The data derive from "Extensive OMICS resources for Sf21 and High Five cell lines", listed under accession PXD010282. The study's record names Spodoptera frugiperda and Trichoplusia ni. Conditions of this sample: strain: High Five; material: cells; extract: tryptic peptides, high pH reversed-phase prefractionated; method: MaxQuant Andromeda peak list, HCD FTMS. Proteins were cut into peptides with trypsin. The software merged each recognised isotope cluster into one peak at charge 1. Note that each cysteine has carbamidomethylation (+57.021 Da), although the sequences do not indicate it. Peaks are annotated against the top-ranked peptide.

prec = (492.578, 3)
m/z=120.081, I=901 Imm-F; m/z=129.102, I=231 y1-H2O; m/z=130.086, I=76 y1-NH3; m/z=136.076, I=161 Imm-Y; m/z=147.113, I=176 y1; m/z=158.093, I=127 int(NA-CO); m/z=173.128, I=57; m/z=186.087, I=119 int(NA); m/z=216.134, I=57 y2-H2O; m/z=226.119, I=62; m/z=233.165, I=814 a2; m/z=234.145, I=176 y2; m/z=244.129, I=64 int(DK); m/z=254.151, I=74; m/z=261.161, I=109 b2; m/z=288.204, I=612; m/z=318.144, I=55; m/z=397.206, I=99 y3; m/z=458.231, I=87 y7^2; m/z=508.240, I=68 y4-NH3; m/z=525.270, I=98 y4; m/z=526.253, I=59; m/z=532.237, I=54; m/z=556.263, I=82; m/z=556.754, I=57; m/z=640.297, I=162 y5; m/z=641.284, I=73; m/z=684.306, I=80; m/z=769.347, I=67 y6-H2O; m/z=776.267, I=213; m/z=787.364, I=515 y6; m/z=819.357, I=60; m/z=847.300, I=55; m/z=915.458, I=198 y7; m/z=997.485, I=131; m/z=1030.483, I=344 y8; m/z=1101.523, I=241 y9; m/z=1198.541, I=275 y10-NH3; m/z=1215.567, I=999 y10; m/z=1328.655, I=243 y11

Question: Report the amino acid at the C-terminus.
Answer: That is lysine (K).

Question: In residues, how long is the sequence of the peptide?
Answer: 12 residues long.

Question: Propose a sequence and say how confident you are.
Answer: FINADKFDQYSK [confident]

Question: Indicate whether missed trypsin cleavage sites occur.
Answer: Uncut after K6; total 1.